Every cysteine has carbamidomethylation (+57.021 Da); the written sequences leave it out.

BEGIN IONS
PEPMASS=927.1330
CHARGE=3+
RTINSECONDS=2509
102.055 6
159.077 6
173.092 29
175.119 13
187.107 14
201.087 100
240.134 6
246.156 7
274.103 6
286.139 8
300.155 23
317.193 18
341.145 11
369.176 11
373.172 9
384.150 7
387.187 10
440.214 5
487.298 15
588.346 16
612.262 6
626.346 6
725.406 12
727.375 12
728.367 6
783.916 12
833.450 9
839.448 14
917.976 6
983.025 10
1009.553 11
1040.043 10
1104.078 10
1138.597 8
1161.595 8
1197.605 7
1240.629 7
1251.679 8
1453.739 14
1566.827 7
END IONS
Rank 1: AEVSADGANLGEVISDLEK[Acetyl]NHTGIAAR, 0.99
Modified residues: acetylation on K19
Formula: C116H191N35O44
Calculated monoisotopic mass: 2778.3784 Da
Mass error: -0.4 ppm
Intensity explained: 93%
Bond coverage: 20 of 26
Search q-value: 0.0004
Organism: Streptomyces coelicolor
Neutral mass: 2778.377 Da
Residues the ladder does not order: A1-E2, G7-A8, L10-E12, S15-D16, G23-I24
Labelled peaks:
mz,ion
102.055,E immonium
159.077,int(SA)
173.092,a_2
175.119,y_1
187.107,int(VS)
201.087,b_2
246.156,y_2
274.103,int(SAD)
286.139,int(GEV)
300.155,b_3
317.193,y_3
369.176,b_4-H2O
373.172,int(VSAD)
387.187,b_4
440.214,b_5-H2O
487.298,y_5
588.346,y_6
612.262,b_7-H2O
626.346,y_11++
725.406,y_7
727.375,y_13++
783.916,y_14++
833.450,y_15++
839.448,y_8
917.976,y_17-NH3++
983.025,y_18++
1009.553,y_9
1040.043,y_19++
1104.078,y_21++
1138.597,y_10
1161.595,y_22++
1240.629,y_24++
1251.679,y_11
1453.739,y_13
1566.827,y_14

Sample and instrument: Organism(s): Streptomyces coelicolor. Sample conditions: strain: M145; material: mycelium cells; medium: TSB with 50 mM glucose; time: log phase, 2 days. Peptides were generated by digestion with trypsin. Acquisition: HCD on Q Exactive HF-X.